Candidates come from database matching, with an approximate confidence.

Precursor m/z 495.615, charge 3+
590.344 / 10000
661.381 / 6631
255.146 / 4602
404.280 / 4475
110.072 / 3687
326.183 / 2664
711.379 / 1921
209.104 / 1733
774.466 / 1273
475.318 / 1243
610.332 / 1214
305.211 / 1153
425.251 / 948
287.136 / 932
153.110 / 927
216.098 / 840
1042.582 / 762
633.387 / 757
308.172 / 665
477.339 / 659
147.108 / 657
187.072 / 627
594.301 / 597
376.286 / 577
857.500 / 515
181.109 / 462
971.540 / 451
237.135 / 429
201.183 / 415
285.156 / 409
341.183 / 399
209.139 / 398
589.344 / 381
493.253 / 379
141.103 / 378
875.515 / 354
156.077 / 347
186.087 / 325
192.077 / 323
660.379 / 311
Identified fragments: immonium H = 110.07, int(AH-CO) = 181.11, int(NA) = 186.09, int(AD) = 187.07, int(AH) = 209.10, int(TN) = 216.10, y2-H2O+ = 237.14, y2+ = 255.15, int(NAV) = 285.16, int(TNA) = 287.14, intact tag = 305.21, y3-H2O+ = 308.17, y3+ = 326.18, a1+ = 376.29, b1+ = 404.28, y4+ = 425.25, b2+ = 475.32, b3+ = 590.34, y6+ = 610.33, a4+ = 633.39, b4+ = 661.38, y7+ = 711.38, b5+ = 774.47, b6-H2O+ = 857.50, b6+ = 875.52, b7-H2O+ = 971.54, b8-H2O+ = 1042.58
Best candidate: [iTRAQ8plex]-VADALTNAVAHV, probability 99%
Theoretical neutral mass: 1483.8301 Da
Matched intensity: 89%
Bonds covered: 9 of 11
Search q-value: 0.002
Protein's organism: Homo sapiens
Precursor neutral mass: 1483.823 Da

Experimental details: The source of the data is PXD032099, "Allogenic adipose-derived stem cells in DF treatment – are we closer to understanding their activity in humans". Source species: Homo sapiens. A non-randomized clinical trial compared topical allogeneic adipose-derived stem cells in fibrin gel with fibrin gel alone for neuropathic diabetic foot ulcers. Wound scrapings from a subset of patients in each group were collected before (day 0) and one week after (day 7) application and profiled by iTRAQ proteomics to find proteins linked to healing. Cleaved with trypsin. Mass spectrometer used: Q Exactive. Processing: isotope clusters collapsed and converted to charge 1; other peaks left as measured.